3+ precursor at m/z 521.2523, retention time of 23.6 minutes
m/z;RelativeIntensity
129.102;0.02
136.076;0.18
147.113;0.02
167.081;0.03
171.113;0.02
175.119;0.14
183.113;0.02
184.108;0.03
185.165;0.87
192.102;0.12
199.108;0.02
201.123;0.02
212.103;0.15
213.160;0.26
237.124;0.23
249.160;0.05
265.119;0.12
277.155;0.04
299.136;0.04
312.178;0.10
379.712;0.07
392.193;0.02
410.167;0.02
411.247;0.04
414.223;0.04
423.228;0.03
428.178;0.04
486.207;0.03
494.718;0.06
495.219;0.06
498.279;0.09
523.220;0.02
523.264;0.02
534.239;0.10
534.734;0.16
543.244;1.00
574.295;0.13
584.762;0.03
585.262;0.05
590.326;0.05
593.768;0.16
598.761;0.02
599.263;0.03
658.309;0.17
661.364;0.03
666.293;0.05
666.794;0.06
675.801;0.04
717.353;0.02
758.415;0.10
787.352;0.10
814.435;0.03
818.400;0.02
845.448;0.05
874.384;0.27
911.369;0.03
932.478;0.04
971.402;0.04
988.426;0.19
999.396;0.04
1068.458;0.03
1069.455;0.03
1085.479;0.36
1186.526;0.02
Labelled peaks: 136.076 Y immonium; 171.113 int TP-CO; 175.119 y1; 184.108 int PN-CO; 185.165 a2; 199.108 int TP; 212.103 int PN; 213.160 b2; 237.124 int YT-CO; 249.160 int IY-CO; 265.119 int YT; 277.155 int IY; 299.136 int PNS; 312.178 y2; 411.247 y3; 428.178 int PNSE; 486.207 y8-NH3++; 494.718 y8++; 495.219 y8++ isotope; 498.279 y4; 534.239 y9-H2O++; 534.734 y9-NH3++; 543.244 y9++; 584.762 y10-H2O++; 593.768 y10++; 658.309 y5; 666.293 y11-H2O++; 666.794 y11-H2O++ isotope; 787.352 y6; 874.384 y7; 971.402 y8-NH3; 988.426 y8; 1068.458 y9-NH3; 1069.455 y9-NH3 isotope; 1085.479 y9; 1186.526 y10
Ranked matches:
- VIYTPNSEC(+57.02)SVHR [0.99]
Formula: C66H104N20O22S | Intensity explained: 82% | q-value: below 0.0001 | Observed mass: 1560.735 Da | Stretches of unproven order: V1-I2

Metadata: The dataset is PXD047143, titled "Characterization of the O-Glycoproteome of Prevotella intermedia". The sample is from Prevotella intermedia ATCC 25611 = DSM 20706. The sample: strain: ATCC 25611. Proteins were digested with trypsin. The mass spectrometer used for acquisition was Orbitrap Fusion Lumos.